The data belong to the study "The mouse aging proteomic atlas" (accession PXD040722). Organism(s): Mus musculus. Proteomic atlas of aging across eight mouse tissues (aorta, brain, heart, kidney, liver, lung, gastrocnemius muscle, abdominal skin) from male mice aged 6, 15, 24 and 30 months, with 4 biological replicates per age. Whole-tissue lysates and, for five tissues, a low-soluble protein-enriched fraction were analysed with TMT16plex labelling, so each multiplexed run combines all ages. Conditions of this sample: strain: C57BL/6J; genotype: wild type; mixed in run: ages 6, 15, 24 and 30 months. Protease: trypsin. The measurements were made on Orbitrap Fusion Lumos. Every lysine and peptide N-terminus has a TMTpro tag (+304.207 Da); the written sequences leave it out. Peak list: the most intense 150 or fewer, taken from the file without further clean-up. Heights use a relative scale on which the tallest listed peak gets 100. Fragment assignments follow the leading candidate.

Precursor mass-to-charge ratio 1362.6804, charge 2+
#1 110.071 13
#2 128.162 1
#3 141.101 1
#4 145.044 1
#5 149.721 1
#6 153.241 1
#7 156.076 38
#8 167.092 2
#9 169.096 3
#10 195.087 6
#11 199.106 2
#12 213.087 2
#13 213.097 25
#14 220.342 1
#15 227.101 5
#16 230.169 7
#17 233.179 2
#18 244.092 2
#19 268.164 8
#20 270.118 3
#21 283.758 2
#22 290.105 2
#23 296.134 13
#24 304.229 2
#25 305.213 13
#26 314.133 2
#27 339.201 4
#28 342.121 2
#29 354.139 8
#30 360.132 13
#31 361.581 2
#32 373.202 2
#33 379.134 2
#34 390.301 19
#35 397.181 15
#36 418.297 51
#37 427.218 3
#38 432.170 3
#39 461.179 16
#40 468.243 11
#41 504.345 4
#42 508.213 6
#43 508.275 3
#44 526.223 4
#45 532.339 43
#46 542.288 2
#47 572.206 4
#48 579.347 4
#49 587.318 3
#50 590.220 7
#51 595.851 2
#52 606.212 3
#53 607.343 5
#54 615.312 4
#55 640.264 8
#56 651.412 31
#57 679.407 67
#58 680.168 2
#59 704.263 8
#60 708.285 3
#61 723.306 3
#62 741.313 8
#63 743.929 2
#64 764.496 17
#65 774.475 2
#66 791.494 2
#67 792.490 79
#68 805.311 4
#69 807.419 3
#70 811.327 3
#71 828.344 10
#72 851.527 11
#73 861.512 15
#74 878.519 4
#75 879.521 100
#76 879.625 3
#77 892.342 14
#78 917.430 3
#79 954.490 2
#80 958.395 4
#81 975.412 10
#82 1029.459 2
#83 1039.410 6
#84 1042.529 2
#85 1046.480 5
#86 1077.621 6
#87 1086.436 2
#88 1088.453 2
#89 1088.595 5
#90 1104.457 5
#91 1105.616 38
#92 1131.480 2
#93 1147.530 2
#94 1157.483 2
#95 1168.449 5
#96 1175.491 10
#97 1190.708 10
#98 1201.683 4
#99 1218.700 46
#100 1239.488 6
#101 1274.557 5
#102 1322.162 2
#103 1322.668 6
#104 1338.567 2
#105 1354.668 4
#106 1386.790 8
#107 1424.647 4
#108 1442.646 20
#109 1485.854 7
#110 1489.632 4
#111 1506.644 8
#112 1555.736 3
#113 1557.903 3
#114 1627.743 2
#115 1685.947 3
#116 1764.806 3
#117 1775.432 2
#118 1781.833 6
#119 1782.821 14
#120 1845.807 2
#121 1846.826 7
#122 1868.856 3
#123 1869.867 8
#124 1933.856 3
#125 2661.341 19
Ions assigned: y_1 +H = 156.076, y_2 +G = 213.097, y_3 +M[+15.9949] = 360.132, y_4 +T = 461.179, y_5 +E = 590.220, y_6 +N = 704.263, y_7 +T = 805.311, y_8 +S = 892.342, y_9 +F = 1039.410, y_10 +E = 1168.449, y_11 +A = 1239.488, y_12 +V = 1338.567, y_14 +PA = 1506.644, y_17 +PEL = 1845.807, b_1 +L = 418.297, b_2 +N = 532.339, b_3 +F = 679.407, b_4 +L = 792.490, b_5 +S = 879.521, b_7 +PE = 1105.616, b_8 +L = 1218.700, b_10 +PA = 1386.790, b_11 +V = 1485.854, b_13 +AE = 1685.947, y_2-18 = 195.087, y_3-64 = 296.134, y_3-18 = 342.121, y_4-64 = 397.181, y_5-64 = 526.223, y_5-18 = 572.206, y_6-64 = 640.264, y_7-64 = 741.313, y_8-64 = 828.344, y_9-64 = 975.412, y_10-64 = 1104.457, y_11-64 = 1175.491, y_12-64 = 1274.557, y_14-64 = 1442.646, y_15-64 = 1555.736, y_17-64 = 1781.833, y_18-64 = 1868.856, b_4-18 = 774.475, b_5-18 = 861.512, b_7-17 = 1088.595, b_8-17 = 1201.683, a_1 = 390.301, a_2 = 504.345, a_3 = 651.412, a_4 = 764.496, a_5 = 851.527, a_7 = 1077.621, a_8 = 1190.708, PA-28 internal = 141.101, PA internal = 169.096, PE-28 internal = 199.106, PE internal = 227.101, NE internal = 244.092, PAV internal = 268.164, SPE internal = 314.133, PAVA internal = 339.201, LSPE internal = 427.218, STNE internal = 432.170, PAVAE internal = 468.243, PELPA internal = 508.275, PELPAV internal = 607.343, PAVAEF internal = 615.312, immonium H = 110.071, intact tag = 305.213
Best match: LNFLSPELPAVAEFSTNETM[+15.9949]GH
Certainty: 99%
Other contenders: nothing close
Mods: oxidation on M20
Theoretical neutral mass: 2723.3437 Da
Matched intensity: 83%
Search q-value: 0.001
Protein: Trifunctional enzyme subunit beta, mitochondrial (Hadhb, Q99JY0)
Residues: 205-226
Organism: Mus musculus
Observed mass: 2723.346 Da
Cleavage: one end was not made by the enzyme
Order not shown by the fragments: P6-E7, P9-A10